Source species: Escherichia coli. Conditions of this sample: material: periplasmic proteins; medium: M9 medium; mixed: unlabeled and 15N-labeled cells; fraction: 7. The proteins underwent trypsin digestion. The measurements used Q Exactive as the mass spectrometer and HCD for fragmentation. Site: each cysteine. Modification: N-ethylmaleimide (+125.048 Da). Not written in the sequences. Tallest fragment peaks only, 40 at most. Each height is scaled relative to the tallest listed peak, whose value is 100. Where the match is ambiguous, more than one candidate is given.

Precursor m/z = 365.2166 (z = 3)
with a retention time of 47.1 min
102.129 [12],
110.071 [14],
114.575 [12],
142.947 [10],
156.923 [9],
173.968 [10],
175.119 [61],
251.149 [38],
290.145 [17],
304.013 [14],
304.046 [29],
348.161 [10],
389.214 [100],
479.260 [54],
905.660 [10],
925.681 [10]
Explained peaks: y1 +R (175.119), y2 +D (290.145), y3 +V (389.214), b2 +LH (251.149), b4 +LD (479.260), immonium H (110.071)
Candidates:
* LHLDIIVDR [near certain, 99%]
Modifications: none
Theoretical neutral mass: 1092.6291 Da
Matched intensity: 70%
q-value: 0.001
From protein: Elongation factor G (fusA, P0A6N0)
Location: 464-472
Neutral mass: 1092.628 Da
Order not shown by the fragments: L1-H2, L3-D4